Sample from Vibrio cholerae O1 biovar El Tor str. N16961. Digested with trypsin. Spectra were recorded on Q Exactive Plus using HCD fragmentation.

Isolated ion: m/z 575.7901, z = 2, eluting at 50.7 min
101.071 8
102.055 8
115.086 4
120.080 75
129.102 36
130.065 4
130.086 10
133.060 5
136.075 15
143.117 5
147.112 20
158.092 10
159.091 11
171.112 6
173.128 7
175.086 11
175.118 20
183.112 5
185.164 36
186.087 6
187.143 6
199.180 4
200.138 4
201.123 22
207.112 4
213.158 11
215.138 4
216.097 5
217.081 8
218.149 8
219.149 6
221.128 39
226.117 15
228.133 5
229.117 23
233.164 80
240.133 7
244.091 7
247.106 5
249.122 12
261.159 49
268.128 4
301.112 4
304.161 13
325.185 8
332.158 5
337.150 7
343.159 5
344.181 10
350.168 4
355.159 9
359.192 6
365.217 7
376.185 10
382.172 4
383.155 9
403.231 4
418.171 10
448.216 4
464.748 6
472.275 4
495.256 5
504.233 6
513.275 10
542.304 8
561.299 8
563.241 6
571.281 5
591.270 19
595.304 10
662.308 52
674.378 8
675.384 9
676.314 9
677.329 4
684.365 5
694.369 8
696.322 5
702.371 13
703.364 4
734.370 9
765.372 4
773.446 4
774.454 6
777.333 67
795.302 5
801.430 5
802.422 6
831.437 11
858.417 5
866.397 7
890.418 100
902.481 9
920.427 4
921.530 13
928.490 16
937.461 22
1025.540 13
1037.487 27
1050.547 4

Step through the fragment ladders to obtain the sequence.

With m/z 575.7901 and charge 2+, the precursor has a neutral mass of 1149.566 Da.

From the C-terminus, the y series, with water plus one proton (19.018) as its origin:
y1 175.118: +156.100 = R
y2 304.161: +129.043 = E
y? 591.270: +287.109 = a gap consistent with T + W
y? 662.308: +71.038 = A
y? 777.333: +115.025 = D
y? 890.418: +113.085 = L/I
y? 1037.487: +147.069 = F
Remaining mass between the last y ion and MH+: 113.09 = L/I

That gives LFLDA[287.109 Da]ER; these steps do not settle the rest. Any L could be I.

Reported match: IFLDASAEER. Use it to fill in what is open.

287.109 Da is SAE, whose residues add up to 287.112.
The whole peptide comes to 1149.567 Da, against 1149.566 measured.

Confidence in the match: secure
Ion assignments:
102.055 immonium E
120.080 immonium F
158.092 y1-NH3
175.118 y1
201.123 LD-CO internal
229.117 LD internal
233.164 a2
261.159 b2
304.161 y2
376.185 FLD internal
591.270 y5
662.308 y6
777.333 y7
890.418 y8
1037.487 y9